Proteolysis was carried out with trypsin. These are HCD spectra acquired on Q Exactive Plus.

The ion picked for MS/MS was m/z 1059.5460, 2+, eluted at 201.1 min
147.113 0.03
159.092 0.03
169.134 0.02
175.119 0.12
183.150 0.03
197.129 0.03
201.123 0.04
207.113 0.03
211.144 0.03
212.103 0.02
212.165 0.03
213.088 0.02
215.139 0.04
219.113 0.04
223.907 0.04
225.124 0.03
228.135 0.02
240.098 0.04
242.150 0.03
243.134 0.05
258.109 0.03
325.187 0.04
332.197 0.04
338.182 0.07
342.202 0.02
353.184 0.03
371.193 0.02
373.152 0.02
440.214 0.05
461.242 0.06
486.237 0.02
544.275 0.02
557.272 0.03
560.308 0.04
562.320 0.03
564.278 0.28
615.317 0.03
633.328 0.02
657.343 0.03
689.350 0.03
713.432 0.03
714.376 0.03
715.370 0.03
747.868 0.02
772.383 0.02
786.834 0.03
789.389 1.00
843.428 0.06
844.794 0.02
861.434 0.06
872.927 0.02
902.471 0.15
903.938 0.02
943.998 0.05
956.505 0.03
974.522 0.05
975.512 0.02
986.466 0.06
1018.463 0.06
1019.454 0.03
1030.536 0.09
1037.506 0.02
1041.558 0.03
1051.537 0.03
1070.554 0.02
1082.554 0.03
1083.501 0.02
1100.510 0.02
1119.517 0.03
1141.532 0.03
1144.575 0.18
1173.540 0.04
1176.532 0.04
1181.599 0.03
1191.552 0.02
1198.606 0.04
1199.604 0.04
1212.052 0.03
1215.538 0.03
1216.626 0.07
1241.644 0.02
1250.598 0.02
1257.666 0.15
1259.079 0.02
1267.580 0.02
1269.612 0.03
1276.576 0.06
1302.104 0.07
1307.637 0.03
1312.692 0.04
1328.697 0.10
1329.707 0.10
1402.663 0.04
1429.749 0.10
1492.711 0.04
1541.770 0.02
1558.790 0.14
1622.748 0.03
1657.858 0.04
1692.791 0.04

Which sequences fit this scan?
FALEVETALNQIPQPEYR, 99%

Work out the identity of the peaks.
{"175.119": "y1", "338.182": "y2", "564.278": "y4", "789.389": "y6", "902.471": "y7", "1030.536": "y8", "1144.575": "y9", "1257.666": "y10", "1328.697": "y11", "1429.749": "y12", "715.370": "y12++", "1558.790": "y13", "1657.858": "y14", "219.113": "b2", "332.197": "b3", "461.242": "b4", "560.308": "b5", "689.350": "b6", "861.434": "b8", "974.522": "b9", "1216.626": "b11", "1329.707": "b12", "1541.770": "y13-NH3", "772.383": "b7-H2O", "843.428": "b8-H2O", "956.505": "b9-H2O", "1070.554": "b10-H2O", "1198.606": "b11-H2O", "1199.604": "b11-NH3", "183.150": "int. IP-CO", "211.144": "int. IP", "215.139": "int. LE-CO", "225.124": "int. LE-H2O", "228.135": "int. LN", "242.150": "int. QI", "243.134": "int. LE", "342.202": "int. LEV"}

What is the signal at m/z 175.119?
m/z 175.119: y1, the last residue (R), charge 1+.

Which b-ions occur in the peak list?
b2, b3, b4, b5, b6, b8, b9, b11 and b12.

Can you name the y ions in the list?
y1, y2, y4, y6, y7, y8, y9, y10, y11, y12, y13 and y14.

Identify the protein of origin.
Probable phosphorylase b kinase regulatory subunit alpha (CG7766, Q9W391), residues 1110 to 1127; it is shared, with other genes numbering 2.